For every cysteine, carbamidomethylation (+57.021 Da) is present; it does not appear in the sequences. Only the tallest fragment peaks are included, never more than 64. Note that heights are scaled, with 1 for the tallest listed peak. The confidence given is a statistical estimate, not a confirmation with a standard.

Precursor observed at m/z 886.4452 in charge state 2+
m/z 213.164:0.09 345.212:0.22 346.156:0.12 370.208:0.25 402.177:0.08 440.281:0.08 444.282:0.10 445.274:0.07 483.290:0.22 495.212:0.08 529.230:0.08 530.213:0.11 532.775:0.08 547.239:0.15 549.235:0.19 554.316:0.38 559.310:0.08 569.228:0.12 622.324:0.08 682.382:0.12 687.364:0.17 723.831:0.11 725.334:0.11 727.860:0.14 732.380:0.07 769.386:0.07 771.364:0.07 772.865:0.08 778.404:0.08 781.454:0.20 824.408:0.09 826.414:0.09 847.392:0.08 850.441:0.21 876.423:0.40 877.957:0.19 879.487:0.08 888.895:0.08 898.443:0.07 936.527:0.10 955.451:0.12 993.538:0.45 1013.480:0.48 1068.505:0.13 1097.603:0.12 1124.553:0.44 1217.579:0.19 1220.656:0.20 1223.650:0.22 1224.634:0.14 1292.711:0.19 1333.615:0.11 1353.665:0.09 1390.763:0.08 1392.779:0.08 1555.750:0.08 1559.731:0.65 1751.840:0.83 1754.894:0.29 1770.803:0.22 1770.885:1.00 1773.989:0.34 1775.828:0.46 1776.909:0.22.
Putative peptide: LVLNN[Deamidated]GFYYQDVTPK
Confidence: 0.95
Other contenders: LVLN[Deamidated]NGFYYQDVTPK (confidence 0.05)
Same sequence; the site is what is uncertain.
PTMs: deamidation on N5
Monoisotopic mass: 1770.8829 Da
Mass error: -4.0 ppm
Matched intensity: 21%
Bonds covered: 10 of 14
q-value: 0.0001
From protein: Lipopolysaccharide export system permease protein (SAMN05444388_106154, A0A1M5Q3Q0)
Location: 208-222
Precursor neutral mass: 1770.876 Da
Assignments, taking the likeliest candidate:
ion	m/z
b2	213.164
y3	345.212
b4	440.281
y4	444.282
y5	559.310
y6	687.364
y12²⁺	723.831
y13-H2O²⁺	771.364
y7	850.441
y8	1013.480
b9-NH3	1068.505
y10	1217.579
y13	1559.731

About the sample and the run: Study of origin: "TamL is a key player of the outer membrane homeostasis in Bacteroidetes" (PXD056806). The biological material was derived from Flavobacterium johnsoniae. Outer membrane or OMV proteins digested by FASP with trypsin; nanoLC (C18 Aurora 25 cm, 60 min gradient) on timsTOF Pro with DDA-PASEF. Sample details: medium: CYE medium. The proteins were cleaved with trypsin. Run on timsTOF Pro.